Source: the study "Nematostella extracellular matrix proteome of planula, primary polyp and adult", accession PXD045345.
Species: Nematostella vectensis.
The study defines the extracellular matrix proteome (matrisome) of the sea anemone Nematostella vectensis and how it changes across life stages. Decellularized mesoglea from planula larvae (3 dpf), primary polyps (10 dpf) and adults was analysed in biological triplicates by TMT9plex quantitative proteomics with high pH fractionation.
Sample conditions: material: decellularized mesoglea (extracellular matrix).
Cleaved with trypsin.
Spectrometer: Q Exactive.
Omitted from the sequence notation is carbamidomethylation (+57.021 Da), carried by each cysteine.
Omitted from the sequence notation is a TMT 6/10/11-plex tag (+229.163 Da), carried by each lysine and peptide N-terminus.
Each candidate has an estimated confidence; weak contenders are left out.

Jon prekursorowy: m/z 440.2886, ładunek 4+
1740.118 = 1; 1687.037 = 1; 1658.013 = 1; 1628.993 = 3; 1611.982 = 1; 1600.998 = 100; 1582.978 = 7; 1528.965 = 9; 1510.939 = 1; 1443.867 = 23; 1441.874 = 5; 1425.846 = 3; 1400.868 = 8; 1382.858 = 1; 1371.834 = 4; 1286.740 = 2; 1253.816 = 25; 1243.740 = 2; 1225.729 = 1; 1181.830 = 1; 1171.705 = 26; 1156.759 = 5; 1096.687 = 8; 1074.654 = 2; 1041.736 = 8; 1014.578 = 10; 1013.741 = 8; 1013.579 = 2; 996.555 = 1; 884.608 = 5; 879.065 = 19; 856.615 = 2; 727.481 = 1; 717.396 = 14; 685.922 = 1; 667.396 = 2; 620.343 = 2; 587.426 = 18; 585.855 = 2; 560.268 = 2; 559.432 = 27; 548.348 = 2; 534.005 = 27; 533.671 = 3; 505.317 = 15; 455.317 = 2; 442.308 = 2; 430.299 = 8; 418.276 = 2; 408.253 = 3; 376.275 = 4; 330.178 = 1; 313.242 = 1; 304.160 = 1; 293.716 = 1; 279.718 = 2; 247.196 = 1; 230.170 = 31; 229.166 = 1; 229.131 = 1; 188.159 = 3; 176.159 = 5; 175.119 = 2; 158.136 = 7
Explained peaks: 376.275: y1, 505.317: y2, 620.343: y3, 717.396: y4, 1074.654: y5, 1171.705: y6, 587.426: b1, 1041.736: b3, 1253.816: b5, 1382.858: b6, 559.432: a1, 1013.741: a3, 667.396: PKPD internal, 230.170: tag ion
Peptide matches:
- KPKPDEK (near certain)
Modifications: only the fixed ones
Formula: C69[13C]16H144N14[15N]4O20
Monoisotopic mass: 1757.1222 Da
Precursor error: +1.7 ppm
Intensity explained: 37%
Backbone bonds with an ion: 6 of 6
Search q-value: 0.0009
Protein match: pyridoxal 5'-phosphate synthase (NEMVEDRAFT_v1g80869, A7RG83)
Taxon: Nematostella vectensis